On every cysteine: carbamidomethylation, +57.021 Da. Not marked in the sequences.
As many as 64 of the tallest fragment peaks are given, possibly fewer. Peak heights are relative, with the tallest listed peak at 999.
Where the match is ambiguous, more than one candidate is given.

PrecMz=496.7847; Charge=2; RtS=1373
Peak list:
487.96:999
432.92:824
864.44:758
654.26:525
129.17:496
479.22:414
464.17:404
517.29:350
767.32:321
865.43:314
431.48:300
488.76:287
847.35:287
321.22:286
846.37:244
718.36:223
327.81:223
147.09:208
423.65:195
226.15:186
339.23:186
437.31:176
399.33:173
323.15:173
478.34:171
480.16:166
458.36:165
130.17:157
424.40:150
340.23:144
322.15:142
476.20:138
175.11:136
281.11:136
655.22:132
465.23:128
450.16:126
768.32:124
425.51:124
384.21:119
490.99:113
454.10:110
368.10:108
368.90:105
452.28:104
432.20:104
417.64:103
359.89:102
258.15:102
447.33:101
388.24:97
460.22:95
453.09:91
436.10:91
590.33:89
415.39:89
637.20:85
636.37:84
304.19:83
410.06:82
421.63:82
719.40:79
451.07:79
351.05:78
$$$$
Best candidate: KPLHGGQQK
Posterior probability: 99%
PTMs: none | Matched intensity: 54% | Bond coverage: 8 of 8 | Taxon: Mus musculus | Neutral mass: 991.555 Da
Labelled peaks: 129.17 [y1-18], 147.09 [y1], 226.15 [b2], 258.15 [y2-17], 321.22 [b3-18], 327.81 [y6(2+)], 339.23 [b3], 384.21 [y7(2+)], 432.92 [y8(2+)], 460.22 [y4], 476.20 [b4], 487.96 [precursor-18(2+)], 517.29 [y5], 590.33 [b6], 654.26 [y6], 655.22 [y6 isotope], 718.36 [b7], 719.40 [b7 isotope], 767.32 [y7], 768.32 [y7 isotope], 846.37 [b8], 864.44 [y8], 865.43 [y8 isotope]

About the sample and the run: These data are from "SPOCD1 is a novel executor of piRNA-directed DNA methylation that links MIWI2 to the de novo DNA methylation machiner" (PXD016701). The sample derives from Mus musculus. Experimental condition: material: foetal testis; time: embryonic day 16.5; genotype: Spocd1 HA-tagged (Spocd1HA/+); treatment: benzonase; extract: anti-HA immunoprecipitation. The protease used was trypsin. Fragmentation by HCD; spectra measured on Orbitrap Fusion Lumos. Low-resolution MS/MS; allow 0.5 m/z on fragment masses.